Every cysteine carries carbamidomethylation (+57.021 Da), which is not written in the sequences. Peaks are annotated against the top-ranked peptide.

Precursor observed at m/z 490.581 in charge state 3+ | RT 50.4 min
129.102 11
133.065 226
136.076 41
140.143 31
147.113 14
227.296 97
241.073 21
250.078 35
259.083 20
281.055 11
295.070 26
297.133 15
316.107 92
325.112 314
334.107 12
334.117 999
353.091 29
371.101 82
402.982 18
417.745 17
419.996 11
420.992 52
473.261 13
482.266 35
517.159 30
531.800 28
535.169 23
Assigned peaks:
147.113 y1 +K
417.745 y7^2
482.266 y8^2 +E
531.800 y9^2 +V
129.102 y1-18
473.261 y8-18^2
136.076 Y immonium
Top hit: EDYVEGLRVFDK
Probability: 85%
Not ruled out: none close
PTMs: none
Elemental formula: C66H100N16O22
Calculated monoisotopic mass: 1468.7198 Da
Matched intensity: 7%
Cleavage: one end was not made by the enzyme
Order not shown by the fragments: E1-Y3, G6-D11

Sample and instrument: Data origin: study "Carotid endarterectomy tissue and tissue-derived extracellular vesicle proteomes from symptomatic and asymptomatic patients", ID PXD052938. The sample comes from Homo sapiens. Enzyme used for proteolysis: trypsin. MS2 spectra: HCD, acquired on Orbitrap Exploris 480.